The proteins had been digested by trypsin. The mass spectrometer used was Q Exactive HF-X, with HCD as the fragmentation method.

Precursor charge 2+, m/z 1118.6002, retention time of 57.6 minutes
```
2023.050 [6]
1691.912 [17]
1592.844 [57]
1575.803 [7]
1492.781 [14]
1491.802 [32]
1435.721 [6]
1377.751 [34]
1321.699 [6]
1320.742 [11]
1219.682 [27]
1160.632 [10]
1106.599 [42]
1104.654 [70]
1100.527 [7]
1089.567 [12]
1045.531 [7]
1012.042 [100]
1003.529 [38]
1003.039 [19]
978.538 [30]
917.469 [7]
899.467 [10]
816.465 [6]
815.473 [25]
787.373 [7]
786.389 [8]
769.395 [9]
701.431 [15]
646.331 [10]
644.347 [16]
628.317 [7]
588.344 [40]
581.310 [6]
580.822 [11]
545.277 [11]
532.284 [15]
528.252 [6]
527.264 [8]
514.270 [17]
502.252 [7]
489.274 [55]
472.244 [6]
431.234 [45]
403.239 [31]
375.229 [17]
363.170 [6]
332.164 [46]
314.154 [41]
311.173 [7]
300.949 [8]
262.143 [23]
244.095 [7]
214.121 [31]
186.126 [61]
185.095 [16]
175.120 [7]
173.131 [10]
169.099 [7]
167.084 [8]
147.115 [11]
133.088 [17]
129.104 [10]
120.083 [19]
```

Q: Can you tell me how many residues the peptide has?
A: It has 20 residues.

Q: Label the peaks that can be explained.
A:
ion	m/z
y(1)	147.115
y(2)	262.143
y(3)	375.229
y(4)	489.274
y(5)	588.344
y(6)	701.431
y(7)	815.473
y(8)	978.538
y(9)	1106.599
y(10)	1219.682
y(11)	1320.742
y(12)	1377.751
y(13)	1491.802
y(14)	1592.844
y(15)	1691.912
y(18)(2+)	1012.042
b(2)	214.121
b(3)	311.173
b(5)	545.277
b(6)	644.347
y(1)-18	129.104
y(4)-17	472.244
y(9)-17	1089.567
y(18)-18(2+)	1003.039
y(18)-17(2+)	1003.529
b(5)-18	527.264
b(5)-17	528.252
a(2)	186.126
internal-PS-18	167.084
internal-PS	185.095
internal-PSF-18	314.154
internal-PSF	332.164
internal-VPSF	431.234
internal-PSFVT	532.284
internal-PSFVTN	646.331
immonium F	120.083

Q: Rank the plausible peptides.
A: NVPSFVTNGTIQYNIVNLDK, 0.99

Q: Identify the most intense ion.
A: The identity of the m/z 1012.042 peak is y(18)(2+): the last 18 residues (PSFVTNGTIQYNIVNLDK), charge 2+.

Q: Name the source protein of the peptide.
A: Phosphoglycerate dehydrogenase (KIJ07_06410, A0ABS7V3U0, Leuconostoc gelidum), residues 292 to 311.

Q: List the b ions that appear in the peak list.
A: b2, b3, b5 and b6.

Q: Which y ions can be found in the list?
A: y1, y2, y3, y4, y5, y6, y7, y8, y9, y10, y11, y12, y13, y14, y15 and y18.